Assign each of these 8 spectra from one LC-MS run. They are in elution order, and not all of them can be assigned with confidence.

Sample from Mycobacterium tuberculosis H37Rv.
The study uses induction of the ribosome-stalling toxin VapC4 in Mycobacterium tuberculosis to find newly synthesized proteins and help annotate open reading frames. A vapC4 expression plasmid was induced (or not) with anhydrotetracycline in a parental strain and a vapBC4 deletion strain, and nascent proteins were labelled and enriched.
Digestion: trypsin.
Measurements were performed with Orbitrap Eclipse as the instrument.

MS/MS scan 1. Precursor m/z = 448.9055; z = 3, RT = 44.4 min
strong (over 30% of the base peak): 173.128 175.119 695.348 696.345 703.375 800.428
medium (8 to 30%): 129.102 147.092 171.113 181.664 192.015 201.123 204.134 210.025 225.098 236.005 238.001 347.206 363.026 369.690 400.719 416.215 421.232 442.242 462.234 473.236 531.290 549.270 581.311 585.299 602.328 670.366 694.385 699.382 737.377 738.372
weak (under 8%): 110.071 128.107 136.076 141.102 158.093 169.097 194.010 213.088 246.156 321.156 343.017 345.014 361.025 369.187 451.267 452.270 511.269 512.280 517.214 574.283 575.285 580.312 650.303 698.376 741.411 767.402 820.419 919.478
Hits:
1. SLSHVGLTSDATR isolated at M+1 - 90%
Ions assigned:
m/z 110.071: imm(H)
m/z 158.093: y1-NH3
m/z 173.128: a2
m/z 175.119: y1
m/z 201.123: b2
m/z 347.206: y3
m/z 462.234: y4
m/z 549.270: y5
m/z 581.311: b6
m/z 585.299: b12++
m/z 650.303: y6
m/z 694.385: b7
m/z 820.419: y8
m/z 919.478: y9

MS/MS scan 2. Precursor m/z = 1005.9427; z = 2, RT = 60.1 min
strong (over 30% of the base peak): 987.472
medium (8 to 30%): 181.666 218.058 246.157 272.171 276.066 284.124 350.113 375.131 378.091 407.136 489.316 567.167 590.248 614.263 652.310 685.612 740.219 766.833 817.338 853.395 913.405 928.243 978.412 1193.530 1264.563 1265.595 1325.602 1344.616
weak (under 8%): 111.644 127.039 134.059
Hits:
1. DC(+57.02)VAATQAPDAGAMSASMQK isolated at M+1 - 90%
Ions assigned:
m/z 276.066: b2
m/z 284.124: internal APD
m/z 375.131: b3
m/z 817.338: b8
m/z 853.395: y8
m/z 1193.530: y12
m/z 1264.563: y13

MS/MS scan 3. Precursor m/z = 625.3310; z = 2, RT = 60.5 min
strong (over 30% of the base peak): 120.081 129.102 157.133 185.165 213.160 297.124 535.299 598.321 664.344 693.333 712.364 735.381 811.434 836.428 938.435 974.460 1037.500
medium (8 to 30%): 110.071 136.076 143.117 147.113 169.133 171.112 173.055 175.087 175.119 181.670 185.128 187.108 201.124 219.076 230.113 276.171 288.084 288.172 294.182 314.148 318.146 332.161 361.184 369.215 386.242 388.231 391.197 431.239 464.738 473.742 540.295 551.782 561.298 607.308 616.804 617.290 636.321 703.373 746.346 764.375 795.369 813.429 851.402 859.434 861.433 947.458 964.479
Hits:
1. VLVSSAGTAW(+31.99)AR - 85%
Ions assigned:
m/z 175.119: y1
m/z 185.165: a2
m/z 213.160: b2
m/z 230.113: internal AGT
m/z 693.333: y6
m/z 764.375: y7
m/z 851.402: y8
m/z 938.435: y9
m/z 1037.500: y10

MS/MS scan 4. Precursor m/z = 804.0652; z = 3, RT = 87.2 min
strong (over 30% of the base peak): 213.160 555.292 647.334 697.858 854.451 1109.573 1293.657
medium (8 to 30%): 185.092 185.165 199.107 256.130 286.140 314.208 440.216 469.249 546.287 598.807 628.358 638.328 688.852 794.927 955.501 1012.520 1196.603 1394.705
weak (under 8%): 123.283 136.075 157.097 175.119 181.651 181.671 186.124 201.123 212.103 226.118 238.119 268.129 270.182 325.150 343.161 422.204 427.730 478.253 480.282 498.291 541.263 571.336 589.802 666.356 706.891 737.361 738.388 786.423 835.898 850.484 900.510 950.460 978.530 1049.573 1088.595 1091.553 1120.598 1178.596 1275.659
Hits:
1. TVPGGVEVPVETDDIDHFGNRR isolated at M+1 - 45%
Ions assigned:
m/z 175.119: y1
m/z 201.123: b2
m/z 270.182: a3
m/z 786.423: y6
m/z 835.898: y14++

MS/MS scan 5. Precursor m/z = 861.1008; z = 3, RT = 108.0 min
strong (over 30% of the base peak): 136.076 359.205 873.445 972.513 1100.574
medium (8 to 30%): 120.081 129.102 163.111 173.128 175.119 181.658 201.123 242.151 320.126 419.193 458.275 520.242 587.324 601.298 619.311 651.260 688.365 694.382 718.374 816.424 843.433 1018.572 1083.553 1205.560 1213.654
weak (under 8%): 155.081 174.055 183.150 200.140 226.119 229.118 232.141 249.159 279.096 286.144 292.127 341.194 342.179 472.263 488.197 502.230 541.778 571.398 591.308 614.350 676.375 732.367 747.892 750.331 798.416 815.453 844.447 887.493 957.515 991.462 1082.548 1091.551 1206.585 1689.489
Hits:
1. TVW(+3.99)EVVSDGLDYIQVGQTEVPSR - 90%
Ions assigned:
m/z 136.076: imm(Y)
m/z 173.128: a2
m/z 175.119: y1
m/z 201.123: b2
m/z 229.118: internal EV
m/z 242.151: internal IQ
m/z 279.096: internal DY
m/z 320.126: internal W(+3.99)E
m/z 341.194: y3-H2O
m/z 342.179: y3-NH3
m/z 359.205: y3
m/z 419.193: internal VW(+3.99)E
m/z 458.275: y4
m/z 502.230: b4-H2O
m/z 520.242: b4
m/z 601.298: b5-H2O
m/z 619.311: b5
m/z 688.365: y6
m/z 718.374: b6
m/z 798.416: y7-H2O
m/z 816.424: y7
m/z 873.445: y8
m/z 972.513: y9
m/z 1083.553: y10-NH3
m/z 1100.574: y10
m/z 1213.654: y11

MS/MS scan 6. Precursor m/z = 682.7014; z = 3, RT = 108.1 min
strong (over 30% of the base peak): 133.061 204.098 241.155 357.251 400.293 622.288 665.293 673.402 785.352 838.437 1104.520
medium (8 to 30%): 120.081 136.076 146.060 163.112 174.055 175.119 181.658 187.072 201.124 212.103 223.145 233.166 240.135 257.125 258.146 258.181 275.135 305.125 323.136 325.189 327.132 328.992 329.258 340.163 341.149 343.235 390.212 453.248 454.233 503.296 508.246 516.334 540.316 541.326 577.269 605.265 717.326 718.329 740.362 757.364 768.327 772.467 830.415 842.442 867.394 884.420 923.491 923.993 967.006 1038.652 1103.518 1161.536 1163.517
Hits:
1. ISGLPVVDDDGALVGIITNR, carrying a sodium ion in place of a proton (+21.982 Da) at an undetermined site - 90%
Ions assigned:
m/z 175.119: y1
m/z 201.124: b2
m/z 240.135: b3-H2O
m/z 258.146: b3
m/z 390.212: y3
m/z 503.296: y4
m/z 673.402: y6
m/z 772.467: y7
m/z 838.437: y16++
m/z 923.491: y18++
m/z 923.993: y18++ isotope
m/z 967.006: y19++
m/z 1161.536: b12

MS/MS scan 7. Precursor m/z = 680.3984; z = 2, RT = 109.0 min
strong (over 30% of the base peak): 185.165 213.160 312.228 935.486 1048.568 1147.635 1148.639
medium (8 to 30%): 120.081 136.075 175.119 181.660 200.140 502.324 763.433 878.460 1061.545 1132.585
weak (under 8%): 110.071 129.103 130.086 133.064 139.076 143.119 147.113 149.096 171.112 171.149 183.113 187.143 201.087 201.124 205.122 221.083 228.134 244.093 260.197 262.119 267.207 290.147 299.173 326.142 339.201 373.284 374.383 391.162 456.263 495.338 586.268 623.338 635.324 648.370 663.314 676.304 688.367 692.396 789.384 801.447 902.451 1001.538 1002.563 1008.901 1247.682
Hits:
1. IVVLGDAW(+3.99)ELLK - 90%
Ions assigned:
m/z 129.103: y1-H2O
m/z 130.086: y1-NH3
m/z 143.119: internal LG-CO
m/z 147.113: y1
m/z 171.112: internal LG
m/z 185.165: a2
m/z 213.160: b2
m/z 244.093: internal GDA
m/z 260.197: y2
m/z 262.119: internal AW(+3.99)
m/z 312.228: b3
m/z 373.284: y3
m/z 391.162: internal AW(+3.99)E
m/z 502.324: y4
m/z 692.396: y5
m/z 763.433: y6
m/z 878.460: y7
m/z 935.486: y8
m/z 1048.568: y9
m/z 1147.635: y10
m/z 1148.639: y10 isotope

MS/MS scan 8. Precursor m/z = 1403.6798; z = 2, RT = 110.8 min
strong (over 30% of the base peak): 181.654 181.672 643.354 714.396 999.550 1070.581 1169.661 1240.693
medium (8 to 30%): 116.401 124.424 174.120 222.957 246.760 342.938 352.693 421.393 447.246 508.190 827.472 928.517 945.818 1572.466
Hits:
1. ALDDAGESSSDVEFAAAVAATLAPATAQR isolated at M+1 - 90%
Ions assigned:
m/z 643.354: y6
m/z 714.396: y7
m/z 827.472: y8
m/z 928.517: y9
m/z 999.550: y10
m/z 1070.581: y11
m/z 1169.661: y12
m/z 1240.693: y13